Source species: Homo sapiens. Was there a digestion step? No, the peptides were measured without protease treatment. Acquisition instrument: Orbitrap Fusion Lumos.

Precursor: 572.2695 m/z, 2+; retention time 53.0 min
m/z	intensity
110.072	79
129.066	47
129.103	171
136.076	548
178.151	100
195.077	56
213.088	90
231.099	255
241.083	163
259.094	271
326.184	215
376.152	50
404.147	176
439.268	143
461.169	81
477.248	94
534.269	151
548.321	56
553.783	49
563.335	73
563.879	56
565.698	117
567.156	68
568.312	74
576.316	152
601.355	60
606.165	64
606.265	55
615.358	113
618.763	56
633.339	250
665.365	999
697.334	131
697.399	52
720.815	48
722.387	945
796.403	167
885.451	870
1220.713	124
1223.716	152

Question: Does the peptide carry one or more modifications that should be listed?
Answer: No, none.

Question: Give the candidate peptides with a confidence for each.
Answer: EEYGPELHVA
Confidence: very strong, 99%

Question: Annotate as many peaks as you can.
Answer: imm H (110.072), imm Y (136.076), a2 (231.099), b2-H2O (241.083), b2 (259.094), y3 (326.184), b3-H2O (404.147), y4 (439.268), b4-H2O (461.169), internal-PELH (477.248), y5 (568.312), internal-PELHV (576.316), y6 (665.365), y7 (722.387), y8 (885.451)